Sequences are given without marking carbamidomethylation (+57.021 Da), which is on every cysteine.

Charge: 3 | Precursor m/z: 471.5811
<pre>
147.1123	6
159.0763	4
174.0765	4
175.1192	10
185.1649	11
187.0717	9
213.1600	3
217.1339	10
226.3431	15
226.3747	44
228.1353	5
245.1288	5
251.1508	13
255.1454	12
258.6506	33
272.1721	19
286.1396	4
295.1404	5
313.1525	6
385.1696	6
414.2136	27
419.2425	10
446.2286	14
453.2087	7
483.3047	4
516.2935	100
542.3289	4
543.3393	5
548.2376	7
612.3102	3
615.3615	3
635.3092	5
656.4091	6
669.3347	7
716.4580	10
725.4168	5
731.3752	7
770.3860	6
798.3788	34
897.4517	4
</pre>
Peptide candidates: {"LHYPTGEVPFPR": "99%"}
Mods: none
Calculated monoisotopic mass: 1411.7248 Da
Error: -2.4 ppm
Matched intensity: 65%
Cleavages seen: 9 of 11
Protein: DENN domain-containing protein 4C (DENND4C, Q5VZ89)
Organism: Homo sapiens
Neutral mass: 1411.721 Da
Peak labels:
516.2935	y4
798.3788	b7
258.6506	y4 2+
414.2136	b3
272.1721	y2
251.1508	b2
255.1454	y2-NH3
419.2425	y3
217.1339	int. PF-CO
175.1192	y1
187.0717	int. GE
669.3347	b6
770.3860	a7
385.1696	int. PTGE
245.1288	int. PF
286.1396	int. GEV
159.0763	int. TG
897.4517	b8
615.3615	y5
612.3102	b5

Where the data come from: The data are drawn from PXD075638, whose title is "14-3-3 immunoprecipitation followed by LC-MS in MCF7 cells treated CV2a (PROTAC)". Taxon: Homo sapiens. Pan-14-3-3 antibody immunoprecipitation from 1 mg lysate on protein A/G magnetic beads, on-bead trypsin digestion, C18 desalting; nanoLC C18 50 cm, 68 min gradient, Orbitrap Exploris 480, DDA HCD positive mode. Conditions of this sample: strain: MCF7; material: cells; extract: pan-14-3-3 immunoprecipitation. Proteolysis: trypsin. Mass spectrometer: Orbitrap Exploris 480. Fragmentation method: HCD.